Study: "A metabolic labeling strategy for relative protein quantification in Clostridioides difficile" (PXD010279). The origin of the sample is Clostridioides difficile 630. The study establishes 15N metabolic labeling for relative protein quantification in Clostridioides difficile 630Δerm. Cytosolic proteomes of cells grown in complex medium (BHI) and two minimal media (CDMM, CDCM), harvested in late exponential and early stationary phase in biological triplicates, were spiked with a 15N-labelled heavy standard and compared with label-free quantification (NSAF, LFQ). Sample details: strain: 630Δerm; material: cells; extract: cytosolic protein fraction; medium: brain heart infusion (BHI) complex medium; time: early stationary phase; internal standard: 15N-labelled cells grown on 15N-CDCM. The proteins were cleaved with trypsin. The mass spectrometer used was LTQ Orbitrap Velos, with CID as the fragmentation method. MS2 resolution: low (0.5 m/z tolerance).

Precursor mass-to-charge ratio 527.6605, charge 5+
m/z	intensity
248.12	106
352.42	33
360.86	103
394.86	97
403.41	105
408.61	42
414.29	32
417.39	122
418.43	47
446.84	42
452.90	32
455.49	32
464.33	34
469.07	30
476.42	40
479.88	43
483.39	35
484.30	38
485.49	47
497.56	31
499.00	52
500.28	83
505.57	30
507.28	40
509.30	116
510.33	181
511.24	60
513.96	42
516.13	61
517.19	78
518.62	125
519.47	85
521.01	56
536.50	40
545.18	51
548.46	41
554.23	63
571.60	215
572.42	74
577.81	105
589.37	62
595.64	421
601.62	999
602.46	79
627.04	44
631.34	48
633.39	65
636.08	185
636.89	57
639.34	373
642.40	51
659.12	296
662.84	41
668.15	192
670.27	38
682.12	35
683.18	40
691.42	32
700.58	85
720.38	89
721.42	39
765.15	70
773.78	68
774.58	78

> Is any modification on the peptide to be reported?
Negative.

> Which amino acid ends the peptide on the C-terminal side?
Residue: lysine (K).

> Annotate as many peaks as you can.
y4 = 484.30, y11++ = 636.08, y12++ = 700.58, y15+++ = 577.81, y16+++ = 601.62, y17+++ = 639.34, b6 = 720.38, b6++ = 360.86, b7++ = 417.39, b6 iso1 = 721.42

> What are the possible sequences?
KEGYNQIAAIFEETANNEKEHAK
Probability correct: 98%

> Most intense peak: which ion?
m/z 601.62 is due to y16+++, that is, the last 16 residues (AAIFEETANNEKEHAK), charge 3+.

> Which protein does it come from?
Rubrerythrin (rbr, Q18A24), residues 35 to 57.

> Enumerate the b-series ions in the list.
b6 and b7.